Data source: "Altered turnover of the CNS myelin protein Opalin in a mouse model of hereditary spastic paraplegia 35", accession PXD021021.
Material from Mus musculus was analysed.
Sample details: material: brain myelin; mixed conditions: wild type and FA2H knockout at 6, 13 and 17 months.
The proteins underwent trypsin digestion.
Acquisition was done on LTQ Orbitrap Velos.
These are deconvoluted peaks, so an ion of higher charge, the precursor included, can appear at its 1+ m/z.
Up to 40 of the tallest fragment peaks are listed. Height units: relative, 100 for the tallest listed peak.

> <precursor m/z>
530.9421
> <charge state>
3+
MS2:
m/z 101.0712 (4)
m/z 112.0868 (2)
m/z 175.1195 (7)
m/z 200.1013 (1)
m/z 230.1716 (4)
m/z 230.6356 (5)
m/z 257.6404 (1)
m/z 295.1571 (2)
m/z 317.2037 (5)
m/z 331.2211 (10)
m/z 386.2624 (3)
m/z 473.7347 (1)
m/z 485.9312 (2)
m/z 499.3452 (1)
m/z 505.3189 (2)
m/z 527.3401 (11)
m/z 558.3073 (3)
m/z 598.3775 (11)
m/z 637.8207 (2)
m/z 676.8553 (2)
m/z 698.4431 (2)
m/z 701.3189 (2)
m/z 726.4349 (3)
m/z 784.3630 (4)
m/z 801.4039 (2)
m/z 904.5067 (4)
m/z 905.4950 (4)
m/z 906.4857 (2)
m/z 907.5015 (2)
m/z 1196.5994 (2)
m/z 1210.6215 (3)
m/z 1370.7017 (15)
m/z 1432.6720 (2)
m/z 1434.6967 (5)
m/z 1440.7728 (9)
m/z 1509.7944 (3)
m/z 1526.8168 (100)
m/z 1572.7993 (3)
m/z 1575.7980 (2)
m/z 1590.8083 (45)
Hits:
1) [+229.1629]-SPLAQM[+15.9949]EEERR | confident, 99%
Mods: a TMT 6/10/11-plex tag on the N-terminus and oxidation on M6
Molecular formula: C62[13C]4H112N19[15N]O23S
Calculated mass: 1589.8034 Da
Mass error: +0.6 ppm
Share of listed intensity explained: 41%
Cleavages seen: 8 of 10
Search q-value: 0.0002
Precursor neutral mass: 1589.804 Da
Fragment annotation:
1590.8083: parent
598.3775: b4
527.3401: b3
331.2211: y2
175.1195: y1
230.6356: y3^2+
317.2037: b1
230.1716: tag ion
101.0712: immonium Q
386.2624: a2
1210.6215: y10-CH4SO
726.4349: b5
295.1571: y4^2+
112.0868: immonium R-NH3
1196.5994: b9-CH4SO
701.3189: y5-NH3
698.4431: a5
499.3452: a3